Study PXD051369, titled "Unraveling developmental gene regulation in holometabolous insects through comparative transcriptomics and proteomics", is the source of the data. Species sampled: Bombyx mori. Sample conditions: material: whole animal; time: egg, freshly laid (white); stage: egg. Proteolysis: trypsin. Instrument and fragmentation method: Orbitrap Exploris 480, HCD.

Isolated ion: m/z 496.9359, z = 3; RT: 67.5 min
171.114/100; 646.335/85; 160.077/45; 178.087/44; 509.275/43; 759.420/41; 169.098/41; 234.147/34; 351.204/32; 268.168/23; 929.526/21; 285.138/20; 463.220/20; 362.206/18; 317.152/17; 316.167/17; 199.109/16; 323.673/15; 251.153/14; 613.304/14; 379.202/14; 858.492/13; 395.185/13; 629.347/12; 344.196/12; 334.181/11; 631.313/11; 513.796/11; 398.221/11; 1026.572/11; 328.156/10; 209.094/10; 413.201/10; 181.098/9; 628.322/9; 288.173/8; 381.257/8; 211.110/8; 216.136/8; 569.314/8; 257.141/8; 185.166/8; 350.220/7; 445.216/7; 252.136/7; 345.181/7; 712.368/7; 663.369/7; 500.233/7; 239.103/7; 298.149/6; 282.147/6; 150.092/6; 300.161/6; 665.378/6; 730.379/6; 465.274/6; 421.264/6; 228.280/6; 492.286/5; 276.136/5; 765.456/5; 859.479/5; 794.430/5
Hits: {"[+42.0106]-YKEPAVIHFQSK": 0.75, "YK[+42.0106]EPAVIHFQSK": 0.15}
The peaks do not settle the modification site.
Peak assignments for the leading candidate:
mz,ion
169.098,internal-PA
171.114,internal-AV
178.087,a1
216.136,y2-H2O
234.147,y2
251.153,internal-IH
257.141,internal-HF-CO
268.168,internal-PAV
276.136,internal-FQ
285.138,internal-HF
316.167,b2-H2O
317.152,b2-NH3
323.673,y5²⁺
334.181,b2
344.196,y3-H2O
345.181,y3-NH3
350.220,internal-VIH
362.206,y3
398.221,internal-IHF
445.216,b3-H2O
463.220,b3
465.274,y8²⁺
509.275,y4
513.796,y9²⁺
569.314,y10-H2O²⁺
613.304,b5-H2O
628.322,b10²⁺
631.313,b5
646.335,y5
665.378,internal-PAVIHF
712.368,b6-H2O
730.379,b6
759.420,y6
858.492,y7
929.526,y8
1026.572,y9